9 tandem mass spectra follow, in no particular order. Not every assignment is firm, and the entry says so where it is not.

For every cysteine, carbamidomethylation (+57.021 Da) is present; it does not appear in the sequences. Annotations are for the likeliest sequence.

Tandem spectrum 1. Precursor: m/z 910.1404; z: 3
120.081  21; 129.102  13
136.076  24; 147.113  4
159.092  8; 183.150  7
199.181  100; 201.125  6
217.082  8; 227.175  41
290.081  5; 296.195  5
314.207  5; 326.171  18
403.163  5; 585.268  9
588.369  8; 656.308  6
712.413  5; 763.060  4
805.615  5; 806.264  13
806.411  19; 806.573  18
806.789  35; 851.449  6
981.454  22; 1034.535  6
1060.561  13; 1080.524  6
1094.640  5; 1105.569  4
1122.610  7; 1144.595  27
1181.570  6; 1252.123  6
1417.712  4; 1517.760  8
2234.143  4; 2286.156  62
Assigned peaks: 147.113 = y1 +K | 588.369 = y5 | 1517.760 = y13 | 851.449 = y15(2+) +AL | 2286.156 = y20 | 227.175 = b2 +LI | 314.207 = b3 +S | 129.102 = y1-H2O | 296.195 = b3-H2O | 1080.524 = b10-H2O | 199.181 = a2 | 201.125 = internal IS | 217.082 = internal SE | 326.171 = internal PLD | 585.268 = internal PLDMQ | 656.308 = internal PLDMQA
Assignment: LISEPLDMQALTTENQQLDEALKK
Certainty: good
Other possibilities: n/a
Mass error: -0.3 ppm; Protein match: C2H2-type domain-containing protein (Tb10.70.5020, Q38BY1); Measured neutral mass: 2727.399 Da

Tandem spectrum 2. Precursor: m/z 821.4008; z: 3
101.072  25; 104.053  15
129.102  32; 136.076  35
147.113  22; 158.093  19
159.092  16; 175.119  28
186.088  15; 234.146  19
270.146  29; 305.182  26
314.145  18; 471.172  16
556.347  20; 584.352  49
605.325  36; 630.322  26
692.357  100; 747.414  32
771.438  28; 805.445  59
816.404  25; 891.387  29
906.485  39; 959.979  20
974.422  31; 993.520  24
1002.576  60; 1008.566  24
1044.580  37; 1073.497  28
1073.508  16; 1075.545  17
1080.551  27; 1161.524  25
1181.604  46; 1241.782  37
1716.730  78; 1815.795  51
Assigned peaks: 175.119 = y1 +R | 584.352 = y6 | 747.414 = y7 +Y | 1044.580 = y10 +PSL | 630.322 = b6 | 816.404 = b7 +W | 1073.497 = b9 +QE | 158.093 = y1-NH3 | 101.072 = immonium Q | 136.076 = immonium Y | 159.092 = immonium W
Assignment: RDSVATWQEACNPSLYPAAIGR
Certainty: good
Other possibilities: n/a
Mass error: -0.1 ppm; Protein match: Synaptojanin (N-terminal domain), putative (Tb07.28B13.570, Q57WG4); Measured neutral mass: 2461.181 Da

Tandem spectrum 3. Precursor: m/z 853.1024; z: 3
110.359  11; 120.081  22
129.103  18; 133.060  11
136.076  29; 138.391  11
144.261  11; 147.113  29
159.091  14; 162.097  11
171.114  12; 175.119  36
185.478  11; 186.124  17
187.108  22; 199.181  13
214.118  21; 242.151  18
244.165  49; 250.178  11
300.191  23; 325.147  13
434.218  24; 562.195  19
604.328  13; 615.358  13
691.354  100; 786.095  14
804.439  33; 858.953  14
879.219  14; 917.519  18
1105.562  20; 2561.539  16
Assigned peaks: 175.119 = y1 +R | 434.218 = y3 +MQ | 604.328 = y5 +AV | 691.354 = y6 +S | 804.439 = y7 +L | 917.519 = y8 +L | 214.118 = b2 +NV | 186.124 = a2 | 242.151 = internal GIA | 300.191 = internal VSL
Assignment: NVSLNADELQEEGGIALLSAVMQR
Certainty: good
Other possibilities: n/a
Mass error: +0.0 ppm; Protein match: Endosomal trafficking protein RME-8, putative (Tb06.2N9.230, Q584Z0); Measured neutral mass: 2556.285 Da

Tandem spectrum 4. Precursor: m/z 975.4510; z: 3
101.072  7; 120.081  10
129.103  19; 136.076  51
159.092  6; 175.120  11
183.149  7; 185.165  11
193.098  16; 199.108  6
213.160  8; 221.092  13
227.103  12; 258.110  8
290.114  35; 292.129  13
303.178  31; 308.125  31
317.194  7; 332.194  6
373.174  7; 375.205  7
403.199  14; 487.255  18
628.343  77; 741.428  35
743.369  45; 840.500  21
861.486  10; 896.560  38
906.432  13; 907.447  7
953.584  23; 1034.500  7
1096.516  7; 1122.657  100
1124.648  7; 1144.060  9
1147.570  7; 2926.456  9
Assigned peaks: 175.120 = y1 +R | 317.194 = y3 +AA | 743.369 = y7 | 906.432 = y8 +Y | 1034.500 = y9 +Q | 1147.570 = y10 +L | 292.129 = b3 +AGY | 101.072 = a2 | 258.110 = internal DAA | 120.081 = immonium F | 136.076 = immonium Y
Assignment: AGYAEQEEYANFKEFLQYPVDDAAR
Certainty: good
Other possibilities: n/a
Mass error: +0.4 ppm; Protein match: Protein transport protein SEC23 (Tb10.6k15.2840, Q38AJ0); Measured neutral mass: 2923.331 Da

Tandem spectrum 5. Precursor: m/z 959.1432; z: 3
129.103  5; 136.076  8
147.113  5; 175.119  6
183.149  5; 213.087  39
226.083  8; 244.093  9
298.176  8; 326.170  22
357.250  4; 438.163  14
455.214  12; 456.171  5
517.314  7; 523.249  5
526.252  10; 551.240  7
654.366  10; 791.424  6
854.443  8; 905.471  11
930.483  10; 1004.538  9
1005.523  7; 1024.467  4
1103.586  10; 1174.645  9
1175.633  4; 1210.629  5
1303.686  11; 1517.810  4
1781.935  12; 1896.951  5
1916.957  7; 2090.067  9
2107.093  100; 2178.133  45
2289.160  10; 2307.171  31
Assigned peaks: 175.119 = y1 +R | 517.314 = y5 | 654.366 = y6 +H | 791.424 = y7 +H | 905.471 = y8 +N | 1004.538 = y9 +V | 1174.645 = y11 +AV | 1303.686 = y12 +E | 1517.810 = y14 +TL | 1781.935 = y16 +TY | 1896.951 = y17 +D | 1005.523 = y18(2+) +I | 2107.093 = y19 +P | 2178.133 = y20 +A | 2307.171 = y21 +E | 1210.629 = y22(2+) +I | 244.093 = b2 +EN | 456.171 = b4 +PD | 2090.067 = y19-NH3 | 2289.160 = y21-H2O | 226.083 = b2-H2O | 438.163 = b4-H2O | 551.240 = b5-H2O | 213.087 = internal PD | 326.170 = internal PDI | 455.214 = internal PDIE | 526.252 = internal PDIEA | 136.076 = immonium Y
Assignment: ENPDIEAPIDTYTLEAVVNHHGTIAR
Certainty: firm
Other possibilities: n/a
Mass error: -2.4 ppm; Protein match: Ubiquitin carboxyl-terminal hydrolase, putative (Tb11.01.4060, Q382V7); Measured neutral mass: 2874.408 Da

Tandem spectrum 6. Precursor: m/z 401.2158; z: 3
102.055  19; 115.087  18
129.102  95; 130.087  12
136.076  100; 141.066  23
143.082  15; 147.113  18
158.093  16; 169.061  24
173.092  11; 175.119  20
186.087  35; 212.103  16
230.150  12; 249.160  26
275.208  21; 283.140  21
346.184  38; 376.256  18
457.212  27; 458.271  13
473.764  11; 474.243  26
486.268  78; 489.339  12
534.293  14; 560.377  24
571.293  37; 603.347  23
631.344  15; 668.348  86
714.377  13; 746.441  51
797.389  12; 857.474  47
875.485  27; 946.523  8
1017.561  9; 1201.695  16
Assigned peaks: 175.119 = y1 +R | 346.184 = y3 +GN | 474.243 = y4 +Q | 571.293 = y5 +P | 668.348 = y6 +P | 797.389 = y7 +E | 534.293 = b4 | 631.344 = b5 +P | 158.093 = y1-NH3 | 457.212 = y4-NH3 | 249.160 = a2 | 603.347 = a5 | 283.140 = internal PQG | 102.055 = immonium E | 136.076 = immonium Y
Assignment: YLKEPPQGNR
Certainty: firm
Other possibilities: n/a
Mass error: +0.4 ppm; Protein match: 3-methylcrotonyl-CoA carboxylase, putative (Tb08.10K10.840, Q57YQ4); Measured neutral mass: 1200.626 Da

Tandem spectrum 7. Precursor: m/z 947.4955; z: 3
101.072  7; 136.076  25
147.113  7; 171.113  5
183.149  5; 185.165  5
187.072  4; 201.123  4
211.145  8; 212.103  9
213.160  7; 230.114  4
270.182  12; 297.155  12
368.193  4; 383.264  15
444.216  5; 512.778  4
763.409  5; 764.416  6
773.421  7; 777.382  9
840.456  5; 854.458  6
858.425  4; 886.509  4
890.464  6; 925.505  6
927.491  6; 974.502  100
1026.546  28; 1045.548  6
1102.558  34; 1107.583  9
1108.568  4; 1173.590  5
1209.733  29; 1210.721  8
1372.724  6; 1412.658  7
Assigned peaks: 763.409 = y6 | 974.502 = y8 +PN | 1045.548 = y9 +A | 1102.558 = y10 +G | 1173.590 = y11 +A | 927.491 = b9 | 171.113 = internal GI | 183.149 = internal IP-CO | 201.123 = internal SL | 211.145 = internal IP | 212.103 = internal PN | 297.155 = internal PAQ | 368.193 = internal PAQA | 101.072 = immonium Q | 136.076 = immonium Y
Assignment: YPGTIPQGIPIAYPAQAGAPNPYQSLR
Certainty: good
Other possibilities: n/a
Mass error: -0.4 ppm; Protein match: NOT2/NOT3/NOT5 C-terminal domain-containing protein (Tb06.3A7.140, Q585G1); Measured neutral mass: 2839.465 Da

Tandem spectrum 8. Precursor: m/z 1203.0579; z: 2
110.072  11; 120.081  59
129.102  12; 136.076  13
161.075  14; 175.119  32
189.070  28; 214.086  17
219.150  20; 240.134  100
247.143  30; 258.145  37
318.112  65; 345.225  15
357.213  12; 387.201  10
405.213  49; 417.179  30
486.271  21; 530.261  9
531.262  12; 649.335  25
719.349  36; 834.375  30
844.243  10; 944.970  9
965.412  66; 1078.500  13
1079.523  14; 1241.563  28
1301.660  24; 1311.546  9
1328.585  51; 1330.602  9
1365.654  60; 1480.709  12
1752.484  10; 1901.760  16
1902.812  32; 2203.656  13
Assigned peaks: 175.119 = y1 +R | 345.225 = y3 +AV | 719.349 = y6 +QMD | 834.375 = y7 +D | 965.412 = y8 +M | 1078.500 = y9 +I | 1241.563 = y10 +Y | 1328.585 = y11 +S | 258.145 = b3 +GTV | 405.213 = b4 +F | 240.134 = b3-H2O | 387.201 = b4-H2O | 486.271 = b5-H2O | 219.150 = internal VF-CO | 247.143 = internal VF | 318.112 = internal MDA | 417.179 = internal MDAV | 120.081 = immonium F | 136.076 = immonium Y
Assignment: GTVFVSGGDGTVSYIMDQMDAVR
Certainty: good
Other possibilities: n/a
Mass error: -1.1 ppm; Protein match: Diacylglycerol kinase (Tb08.5H5.570, Q57UI6); Measured neutral mass: 2404.101 Da

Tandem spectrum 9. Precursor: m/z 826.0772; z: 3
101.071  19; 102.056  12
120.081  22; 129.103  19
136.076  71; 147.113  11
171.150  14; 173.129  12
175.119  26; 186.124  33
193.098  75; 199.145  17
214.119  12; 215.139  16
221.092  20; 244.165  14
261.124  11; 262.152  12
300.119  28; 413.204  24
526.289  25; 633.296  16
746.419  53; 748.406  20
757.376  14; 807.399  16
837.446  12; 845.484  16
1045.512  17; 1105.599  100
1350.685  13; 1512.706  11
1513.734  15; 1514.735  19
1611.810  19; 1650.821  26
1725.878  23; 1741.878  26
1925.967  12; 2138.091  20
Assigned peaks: 147.113 = y1 +K | 244.165 = y2 +P | 214.119 = b2 +NV | 129.103 = y1-H2O | 186.124 = a2 | 101.071 = immonium Q | 102.056 = immonium E
Assignment: NVTQSVVIM[Oxidation]DATDVVEEEEKPK
Certainty: tentative
Other possibilities: n/a
Measured neutral mass: 2475.210 Da

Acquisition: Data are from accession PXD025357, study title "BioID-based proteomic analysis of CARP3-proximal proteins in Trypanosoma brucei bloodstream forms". Origin (species): Trypanosoma brucei. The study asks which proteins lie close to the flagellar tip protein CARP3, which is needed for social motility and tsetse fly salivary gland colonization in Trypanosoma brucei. Digested with trypsin. The instrument in this experiment was Q Exactive. Multiply charged fragments may be listed at their singly charged m/z, since the data were charge-deconvoluted.